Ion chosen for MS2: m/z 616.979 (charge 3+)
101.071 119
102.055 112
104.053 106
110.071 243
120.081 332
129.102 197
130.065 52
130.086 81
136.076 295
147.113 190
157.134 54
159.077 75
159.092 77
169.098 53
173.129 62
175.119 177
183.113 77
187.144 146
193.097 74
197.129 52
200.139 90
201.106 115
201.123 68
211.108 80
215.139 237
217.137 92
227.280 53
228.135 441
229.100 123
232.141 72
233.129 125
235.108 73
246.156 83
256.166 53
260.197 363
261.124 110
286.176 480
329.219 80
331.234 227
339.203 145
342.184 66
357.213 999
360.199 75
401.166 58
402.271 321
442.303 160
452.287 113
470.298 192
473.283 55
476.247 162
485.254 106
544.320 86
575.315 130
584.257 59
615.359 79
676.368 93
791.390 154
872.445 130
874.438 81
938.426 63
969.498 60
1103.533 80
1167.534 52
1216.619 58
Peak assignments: 175.119 (y1 +R), 246.156 (y2 +A), 476.247 (y4 +TE), 575.315 (y5 +V), 676.368 (y6 +T), 791.390 (y7 +D), 938.426 (y8 +M(ox)), 1167.534 (y11 +SAA), 228.135 (b2 +LN), 1103.533 (y11-CH4SO), 1216.619 (y12-CH4SO), 211.108 (b2-NH3), 200.139 (a2), 102.055 (imm. E), 104.053 (imm. M)
Matches:
#1 LNIPMLSAAM(ox)DTVTEAR: 99%
Modified residues: oxidation on M10; Share of listed intensity explained: 21%; Precursor neutral mass: 1847.915 Da; Residues whose order the peaks leave open: L1-N2, I3-L6, S7-A9, T14-E15

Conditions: The protease here was trypsin. Fragmentation method: HCD.